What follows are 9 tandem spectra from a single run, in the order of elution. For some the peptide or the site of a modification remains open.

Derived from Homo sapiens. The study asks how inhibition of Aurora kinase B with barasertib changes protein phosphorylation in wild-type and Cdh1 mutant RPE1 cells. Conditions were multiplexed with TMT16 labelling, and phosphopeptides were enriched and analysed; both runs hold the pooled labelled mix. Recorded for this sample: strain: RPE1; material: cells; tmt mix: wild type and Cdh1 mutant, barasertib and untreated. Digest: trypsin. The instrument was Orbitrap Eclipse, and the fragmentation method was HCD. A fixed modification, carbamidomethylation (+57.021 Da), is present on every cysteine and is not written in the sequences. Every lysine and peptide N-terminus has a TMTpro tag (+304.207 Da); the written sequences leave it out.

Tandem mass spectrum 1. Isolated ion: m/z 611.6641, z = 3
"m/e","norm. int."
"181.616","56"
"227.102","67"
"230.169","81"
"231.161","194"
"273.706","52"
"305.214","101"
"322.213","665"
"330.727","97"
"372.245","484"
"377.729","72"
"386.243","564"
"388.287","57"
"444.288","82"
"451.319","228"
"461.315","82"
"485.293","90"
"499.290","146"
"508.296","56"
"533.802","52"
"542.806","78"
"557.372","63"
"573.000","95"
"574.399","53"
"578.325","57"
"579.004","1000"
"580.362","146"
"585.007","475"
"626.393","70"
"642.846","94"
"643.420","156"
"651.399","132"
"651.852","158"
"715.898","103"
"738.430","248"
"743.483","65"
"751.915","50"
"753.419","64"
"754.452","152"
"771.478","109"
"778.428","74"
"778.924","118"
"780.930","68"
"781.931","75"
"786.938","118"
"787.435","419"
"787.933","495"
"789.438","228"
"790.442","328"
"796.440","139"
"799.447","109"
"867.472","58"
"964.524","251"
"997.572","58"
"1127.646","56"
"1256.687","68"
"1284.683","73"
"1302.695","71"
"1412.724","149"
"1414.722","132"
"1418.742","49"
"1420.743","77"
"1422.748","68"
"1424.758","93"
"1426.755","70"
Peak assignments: precursor-H3PO4+++ at 579.004; b3-H3PO4++ at 322.213; b4-H3PO4++ at 386.243; y6+ at 964.524; y4+ at 738.430; y1+ at 451.319; b1++ at 231.161; b3-H3PO4+ at 643.420; b6-H3PO4++ at 499.290; y2+ at 580.362; y3+ at 651.399; b4-H3PO4+ at 771.478; cleaved tag at 305.214; b9-H3PO4++ at 642.846; b1+ at 461.315; b7-H3PO4++ at 542.806; b9-H3PO4+ at 1284.683; internal-PE at 227.102; b2-NH3+ at 557.372; y5+ at 867.472; b6-H3PO4+ at 997.572; b8-H3PO4++ at 578.325; b2+ at 574.399
ID: RLS(ph)QPESAEK [confident, 99%]
Modified residues: phosphorylation on S3
Monoisotopic mass: 1831.9690 Da
Share of listed intensity explained: 46%
Neutral mass: 1831.970 Da

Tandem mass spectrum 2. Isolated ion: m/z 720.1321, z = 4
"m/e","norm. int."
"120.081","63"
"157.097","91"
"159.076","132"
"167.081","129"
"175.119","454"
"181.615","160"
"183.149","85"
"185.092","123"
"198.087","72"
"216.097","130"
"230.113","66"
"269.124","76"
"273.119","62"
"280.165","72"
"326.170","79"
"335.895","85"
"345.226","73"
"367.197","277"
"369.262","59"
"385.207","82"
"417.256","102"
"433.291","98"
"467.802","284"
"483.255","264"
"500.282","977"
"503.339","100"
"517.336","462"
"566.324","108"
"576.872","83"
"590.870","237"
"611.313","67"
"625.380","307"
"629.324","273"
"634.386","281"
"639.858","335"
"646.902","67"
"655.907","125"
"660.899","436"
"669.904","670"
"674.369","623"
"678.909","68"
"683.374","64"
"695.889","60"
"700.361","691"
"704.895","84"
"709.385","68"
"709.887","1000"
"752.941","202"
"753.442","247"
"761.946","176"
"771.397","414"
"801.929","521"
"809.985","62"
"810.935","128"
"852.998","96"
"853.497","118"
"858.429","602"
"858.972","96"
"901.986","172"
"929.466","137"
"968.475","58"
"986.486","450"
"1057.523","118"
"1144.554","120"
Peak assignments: b7-H2O++ at 709.887; y4+ at 500.282; y6+ at 700.361; b7-H3PO4++ at 669.904; b6-H2O++ at 674.369; y8+ at 858.429; b9-H2O++ at 801.929; b4-H3PO4++ at 517.336; y1+ at 175.119; y10+ at 986.486; y7+ at 771.397; b5++ at 639.858; b3-H3PO4++ at 467.802; b6-H3PO4++ at 634.386; y5+ at 629.324; y4-NH3+ at 483.255; b5-H3PO4++ at 590.870; b9-H3PO4++ at 761.946; b11-H2O++ at 901.986; y9+ at 929.466; internal-SA at 159.076; internal-SAG at 216.097; internal-PS-H2O at 167.081; b9++ at 810.935; internal-PS at 185.092; y12+ at 1144.554; y11+ at 1057.523; b4++ at 566.324; b2++ at 433.291; internal-PS-CO at 157.097; internal-PSLS at 385.207; internal-PLD at 326.170; internal-SAG-H2O at 198.087; y5-H2O+ at 611.313; internal-ASA at 230.113; b6++ at 683.374; F immonium at 120.081; y2-NH3+ at 273.119; b1++ at 369.262; y10-H2O+ at 968.475
ID: KQS(ph)VFSAPSLSAGASAAEPLDR [confident, 99%]
Modified residues: phosphorylation on S3
Monoisotopic mass: 2876.4930 Da
Share of listed intensity explained: 78%
Neutral mass: 2876.499 Da

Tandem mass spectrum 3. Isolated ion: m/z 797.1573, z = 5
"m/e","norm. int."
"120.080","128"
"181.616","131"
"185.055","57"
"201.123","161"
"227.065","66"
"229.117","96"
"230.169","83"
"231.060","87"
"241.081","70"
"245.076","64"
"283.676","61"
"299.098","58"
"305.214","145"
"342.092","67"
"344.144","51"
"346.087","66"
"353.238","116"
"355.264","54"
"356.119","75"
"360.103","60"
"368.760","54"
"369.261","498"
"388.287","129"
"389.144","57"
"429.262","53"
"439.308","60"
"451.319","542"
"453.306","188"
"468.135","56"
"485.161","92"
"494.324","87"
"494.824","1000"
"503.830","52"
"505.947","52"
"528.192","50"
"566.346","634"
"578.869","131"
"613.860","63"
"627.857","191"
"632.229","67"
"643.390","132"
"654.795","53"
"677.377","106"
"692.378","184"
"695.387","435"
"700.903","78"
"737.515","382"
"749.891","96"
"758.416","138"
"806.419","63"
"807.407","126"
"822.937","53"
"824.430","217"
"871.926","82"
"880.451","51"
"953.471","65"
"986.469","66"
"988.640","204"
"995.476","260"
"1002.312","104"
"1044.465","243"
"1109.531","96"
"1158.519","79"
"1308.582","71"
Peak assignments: b4-H3PO4++ at 494.824; y2+ at 566.346; y1+ at 451.319; b1++ at 369.261; y3+ at 695.387; b1+ at 737.515; b13-H3PO4++ at 995.476; b13++ at 1044.465; y4+ at 824.430; b4-H3PO4+ at 988.640; b6++ at 627.857; b3++ at 453.306; b7++ at 692.378; internal-DI-CO at 201.123; cleaved tag at 305.214; b9-H3PO4++ at 758.416; b7-H3PO4++ at 643.390; b6-H3PO4++ at 578.869; F immonium at 120.080; b9++ at 807.407; y3-H2O+ at 677.377; b8++ at 749.891; internal-DI at 229.117; b15-H3PO4++ at 1109.531; internal-DD at 231.060; b10++ at 871.926; b15++ at 1158.519; b8-H3PO4++ at 700.903; y9-H3PO4+ at 1308.582; internal-EDD-H2O at 342.092; internal-ED-H2O at 227.065; internal-DDD at 346.087; y5+ at 953.471; internal-ED at 245.076; y4-H2O+ at 806.419; y2++ at 283.676; internal-EDD at 360.103; y9-H3PO4++ at 654.795; b10-H3PO4++ at 822.937; internal-DDI at 344.144; b11-H3PO4++ at 880.451; internal-PAEDD at 528.192
ID: KPAT(ph)PAEDDEDDDIDLFGS(ph)DNEEEDK [confident, 99%]
Modified residues: phosphorylation on T4 and phosphorylation on S19
Monoisotopic mass: 3980.7435 Da
Share of listed intensity explained: 82%
Neutral mass: 3980.750 Da

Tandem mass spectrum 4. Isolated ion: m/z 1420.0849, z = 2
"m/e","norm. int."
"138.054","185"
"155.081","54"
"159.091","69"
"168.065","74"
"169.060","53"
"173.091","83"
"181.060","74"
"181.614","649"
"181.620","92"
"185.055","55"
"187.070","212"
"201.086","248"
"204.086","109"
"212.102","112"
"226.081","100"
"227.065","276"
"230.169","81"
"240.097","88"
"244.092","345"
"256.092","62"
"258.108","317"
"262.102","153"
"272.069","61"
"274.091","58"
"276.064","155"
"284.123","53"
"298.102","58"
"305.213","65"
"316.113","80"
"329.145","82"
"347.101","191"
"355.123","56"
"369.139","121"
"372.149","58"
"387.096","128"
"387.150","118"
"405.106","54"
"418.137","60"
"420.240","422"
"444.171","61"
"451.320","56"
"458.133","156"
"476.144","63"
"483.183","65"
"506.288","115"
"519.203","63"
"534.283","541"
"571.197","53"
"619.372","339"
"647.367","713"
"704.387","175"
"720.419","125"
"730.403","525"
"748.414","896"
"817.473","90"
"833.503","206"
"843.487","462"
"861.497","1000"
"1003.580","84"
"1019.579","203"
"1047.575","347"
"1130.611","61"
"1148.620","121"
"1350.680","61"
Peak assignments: b5+ at 861.497; b4+ at 748.414; b3+ at 647.367; b2+ at 534.283; b4-H2O+ at 730.403; b5-H2O+ at 843.487; b1+ at 420.240; b6+ at 1047.575; y2-H2O+ at 244.092; a3+ at 619.372; internal-AGE at 258.108; internal-AE at 201.086; internal-GE at 187.070; a5+ at 833.503; a6+ at 1019.579; internal-CDA at 347.101; internal-CD at 276.064; y2+ at 262.102; internal-ECD-H2O at 387.096; a4+ at 720.419; b7+ at 1148.620; internal-AGEE at 387.150; a2+ at 506.288; internal-AGE-H2O at 240.097; internal-AE-CO at 173.091; internal-AAEG at 329.145; y3-NH3+ at 316.113; W immonium at 159.091; cleaved tag at 305.213; internal-GEEC at 476.144; y5+ at 519.203; b7-H2O+ at 1130.611; b9+ at 1350.680; internal-CDAA at 418.137; y4-H2O+ at 372.149; internal-ECD at 405.106; internal-GE-H2O at 169.060
ID: DNLTLWTSDS(ph)AGEECDAAEGAEN [fairly confident, 85%]; DNLTLWTS(ph)DSAGEECDAAEGAEN [doubtful, 5%]
Modified residues: phosphorylation on S10
Monoisotopic mass: 2838.1500 Da
Share of listed intensity explained: 74%
Neutral mass: 2838.155 Da

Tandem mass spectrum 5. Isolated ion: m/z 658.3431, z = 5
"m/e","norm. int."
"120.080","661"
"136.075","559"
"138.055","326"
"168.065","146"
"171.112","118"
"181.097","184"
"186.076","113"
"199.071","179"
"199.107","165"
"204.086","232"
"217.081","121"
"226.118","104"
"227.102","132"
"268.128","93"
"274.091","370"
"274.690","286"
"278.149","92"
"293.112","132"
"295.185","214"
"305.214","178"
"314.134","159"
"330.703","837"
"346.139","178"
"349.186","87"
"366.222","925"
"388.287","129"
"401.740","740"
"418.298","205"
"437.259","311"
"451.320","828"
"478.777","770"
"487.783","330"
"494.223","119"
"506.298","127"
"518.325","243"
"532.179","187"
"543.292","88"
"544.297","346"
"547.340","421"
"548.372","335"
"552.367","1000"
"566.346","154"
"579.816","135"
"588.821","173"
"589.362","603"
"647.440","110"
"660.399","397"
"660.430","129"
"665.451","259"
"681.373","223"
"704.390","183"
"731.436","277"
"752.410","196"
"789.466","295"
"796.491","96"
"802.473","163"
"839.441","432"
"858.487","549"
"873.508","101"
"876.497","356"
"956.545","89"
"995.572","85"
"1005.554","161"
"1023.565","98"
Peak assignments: y2+ at 552.367; y1+ at 451.320; b4+ at 589.362; b5+ at 660.399; b6+ at 731.436; y3+ at 665.451; b3+ at 518.325; cleaved tag at 305.214; b7+ at 802.473; internal-PES at 314.134; y3-H2O+ at 647.440; b8+ at 873.508; y4+ at 796.491; b9-H3PO4+ at 956.545
ID: AAAAAAAAT(ph)MALAAPSSPTPESPTMLTK [leaning, 65%]; AAAAAAAATMALAAPSS(ph)PTPESPTMLTK [doubtful, 10%]; AAAAAAAATMALAAPSSPTPES(ph)PTMLTK [doubtful, 5%]
Neutral mass: 3286.679 Da

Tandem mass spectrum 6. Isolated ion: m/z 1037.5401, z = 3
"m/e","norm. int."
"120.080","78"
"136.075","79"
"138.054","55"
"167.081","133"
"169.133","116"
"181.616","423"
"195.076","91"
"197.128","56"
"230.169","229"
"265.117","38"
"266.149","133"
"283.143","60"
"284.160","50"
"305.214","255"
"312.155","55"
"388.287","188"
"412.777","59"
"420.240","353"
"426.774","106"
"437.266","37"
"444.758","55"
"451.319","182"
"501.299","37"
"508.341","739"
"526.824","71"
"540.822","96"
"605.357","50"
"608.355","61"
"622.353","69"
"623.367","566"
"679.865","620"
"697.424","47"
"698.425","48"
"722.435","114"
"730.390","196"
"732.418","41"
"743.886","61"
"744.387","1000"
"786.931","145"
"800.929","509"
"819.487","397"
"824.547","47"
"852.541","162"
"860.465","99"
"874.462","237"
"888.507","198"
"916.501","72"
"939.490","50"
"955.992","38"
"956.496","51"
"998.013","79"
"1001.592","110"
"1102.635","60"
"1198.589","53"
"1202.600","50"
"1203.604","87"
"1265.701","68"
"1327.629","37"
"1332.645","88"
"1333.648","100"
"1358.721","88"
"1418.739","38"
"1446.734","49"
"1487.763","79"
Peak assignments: b7++ at 744.387; y2+ at 508.341; b6++ at 679.865; y3+ at 623.367; b8++ at 800.929; y5+ at 819.487; b1+ at 420.240; cleaved tag at 305.214; b9++ at 874.462; y6-H3PO4+ at 888.507; y1+ at 451.319; b2+ at 852.541; internal-PV-CO at 169.133; y4+ at 722.435; y7-H3PO4+ at 1001.592; b2++ at 426.774; b4++ at 540.822; b6+ at 1358.721; b11-NH3++ at 998.013; b7+ at 1487.763; Y immonium at 136.075; F immonium at 120.080; b5++ at 622.353; y9-H3PO4+ at 1265.701; y8-H3PO4+ at 1102.635; internal-PV at 197.128; y6-H3PO4++ at 444.758; internal-PVD at 312.155; b10++ 13C at 956.496; y3-H2O+ at 605.357; a2+ at 824.547; internal-YT at 265.117; b10++ at 955.992; y7-H3PO4++ at 501.299
ID: DKPMYDEIFYTLS(ph)PVDGK [confident, 99%]
Modified residues: phosphorylation on S13
Monoisotopic mass: 3109.5905 Da
Share of listed intensity explained: 70%
Neutral mass: 3109.598 Da

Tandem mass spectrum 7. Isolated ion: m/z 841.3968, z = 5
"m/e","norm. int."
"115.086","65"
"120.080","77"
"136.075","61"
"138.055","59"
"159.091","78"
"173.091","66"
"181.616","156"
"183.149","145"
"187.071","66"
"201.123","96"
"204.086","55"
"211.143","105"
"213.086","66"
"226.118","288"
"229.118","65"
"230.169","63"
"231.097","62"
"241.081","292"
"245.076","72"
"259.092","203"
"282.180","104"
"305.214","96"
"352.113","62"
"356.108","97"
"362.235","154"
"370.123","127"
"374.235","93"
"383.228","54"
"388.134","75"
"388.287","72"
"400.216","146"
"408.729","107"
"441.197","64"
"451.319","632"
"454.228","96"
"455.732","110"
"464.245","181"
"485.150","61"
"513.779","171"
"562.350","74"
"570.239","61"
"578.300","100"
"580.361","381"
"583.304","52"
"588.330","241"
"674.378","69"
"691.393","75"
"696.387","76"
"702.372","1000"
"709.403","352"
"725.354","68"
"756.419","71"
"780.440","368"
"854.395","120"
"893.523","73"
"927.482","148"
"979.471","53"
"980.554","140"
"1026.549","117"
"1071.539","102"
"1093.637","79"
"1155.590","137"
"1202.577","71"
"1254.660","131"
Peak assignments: b4+ at 702.372; y1+ at 451.319; y2+ at 580.361; y4+ at 780.440; y3+ at 709.403; internal-EE-H2O at 241.081; internal-PQ at 226.118; b3+ at 588.330; internal-EE at 259.092; b1+ at 362.235; b6+ at 927.482; y6+ at 980.554; b8+ at 1155.590; b9+ at 1254.660; internal-EEE-H2O at 370.123; b7+ at 1026.549; cleaved tag at 305.214; internal-PQVE at 454.228; internal-LS at 201.123; y7+ at 1093.637; internal-EEE at 388.134; y3-H2O+ at 691.393; y2-H2O+ at 562.350; y5+ at 893.523; internal-ED at 245.076; a4+ at 674.378; internal-EG at 187.071; internal-VE at 229.118; internal-EE-CO at 231.097
ID: GPENPQVEVLS(ph)EEEGEEEEEEEDILSLAEEK [fairly confident, 90%]
Modified residues: phosphorylation on S11
Monoisotopic mass: 4201.9336 Da
Share of listed intensity explained: 65%
Neutral mass: 4201.948 Da

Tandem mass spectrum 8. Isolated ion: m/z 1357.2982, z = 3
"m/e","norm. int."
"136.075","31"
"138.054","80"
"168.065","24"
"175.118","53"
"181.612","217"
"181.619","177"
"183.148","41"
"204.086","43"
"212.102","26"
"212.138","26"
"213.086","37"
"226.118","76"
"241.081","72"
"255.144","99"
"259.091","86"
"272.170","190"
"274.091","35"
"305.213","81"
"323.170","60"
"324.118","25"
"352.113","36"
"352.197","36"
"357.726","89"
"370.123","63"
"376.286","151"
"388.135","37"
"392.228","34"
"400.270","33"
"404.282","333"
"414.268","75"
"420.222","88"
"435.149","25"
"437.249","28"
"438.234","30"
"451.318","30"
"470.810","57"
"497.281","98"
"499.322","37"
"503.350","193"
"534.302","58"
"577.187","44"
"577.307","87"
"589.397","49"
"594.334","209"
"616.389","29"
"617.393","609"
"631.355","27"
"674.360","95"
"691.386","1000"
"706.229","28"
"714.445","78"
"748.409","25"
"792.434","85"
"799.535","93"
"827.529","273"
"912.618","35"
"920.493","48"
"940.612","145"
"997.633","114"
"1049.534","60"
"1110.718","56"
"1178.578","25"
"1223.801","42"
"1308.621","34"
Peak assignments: y6+ at 691.386; b3+ at 617.393; b1+ at 404.282; b5+ at 827.529; y5+ at 594.334; b2+ at 503.350; y2+ at 272.170; a1+ at 376.286; b6+ at 940.612; b7+ at 997.633; y2-NH3+ at 255.144; y4+ at 497.281; y6-NH3+ at 674.360; a5+ at 799.535; internal-PPPQ at 420.222; y5-NH3+ at 577.307; internal-EE at 259.091; y7+ at 792.434; cleaved tag at 305.213; b4+ at 714.445; internal-PQ at 226.118; internal-EE-H2O at 241.081; internal-EEE-H2O at 370.123; internal-PPQ at 323.170; y9+ at 1049.534; b8+ at 1110.718; y1+ at 175.118; a3+ at 589.397; y8+ at 920.493; b9+ at 1223.801; internal-EEE at 388.135; a6+ at 912.618; Y immonium at 136.075; internal-NP at 212.102; y10+ at 1178.578
ID: VVNPLIGLLGEYGGDS(ph)DYEEEEEEEQTPPPQPR [tentative, 45%]; VVNPLIGLLGEYGGDSDY(ph)EEEEEEEQTPPPQPR [doubtful, 30%]; VVNPLIGLLGEY(ph)GGDSDYEEEEEEEQTPPPQPR [doubtful, 25%]
Neutral mass: 4068.873 Da

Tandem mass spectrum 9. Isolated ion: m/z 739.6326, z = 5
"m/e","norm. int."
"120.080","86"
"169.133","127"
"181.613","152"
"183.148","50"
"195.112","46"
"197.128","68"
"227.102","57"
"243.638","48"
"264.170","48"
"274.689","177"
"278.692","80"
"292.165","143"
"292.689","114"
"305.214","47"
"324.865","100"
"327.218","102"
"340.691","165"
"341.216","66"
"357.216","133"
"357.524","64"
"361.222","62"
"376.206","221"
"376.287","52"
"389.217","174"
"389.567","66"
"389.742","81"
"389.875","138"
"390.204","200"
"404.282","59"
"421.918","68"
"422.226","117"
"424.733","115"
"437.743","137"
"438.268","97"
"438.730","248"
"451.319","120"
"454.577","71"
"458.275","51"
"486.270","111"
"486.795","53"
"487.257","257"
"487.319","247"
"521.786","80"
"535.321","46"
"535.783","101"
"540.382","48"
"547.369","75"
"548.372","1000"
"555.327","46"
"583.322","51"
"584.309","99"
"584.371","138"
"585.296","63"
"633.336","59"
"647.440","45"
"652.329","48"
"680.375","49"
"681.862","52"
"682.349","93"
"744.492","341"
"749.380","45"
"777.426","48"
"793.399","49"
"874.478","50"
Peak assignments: y2+ at 548.372; y4+ at 744.492; b2-H3PO4+ at 487.319; y2++ at 274.689; internal-PPPP at 389.217; internal-PPP at 292.165; b3-H3PO4+ at 584.371; y1+ at 451.319; internal-PPPPP at 486.270; b3+ at 682.349; b2+ at 585.296; b1+ at 404.282; a1+ at 376.287; internal-PPPPPP at 583.322; internal-PPQSLE at 652.329; cleaved tag at 305.214; y3+ at 647.440
ID: VT(ph)PPPPPPPPPPPPPPPQSLELLLLPVPK [fairly confident, 90%]
Modified residues: phosphorylation on T2
Monoisotopic mass: 3693.1212 Da
Share of listed intensity explained: 40%
Neutral mass: 3693.127 Da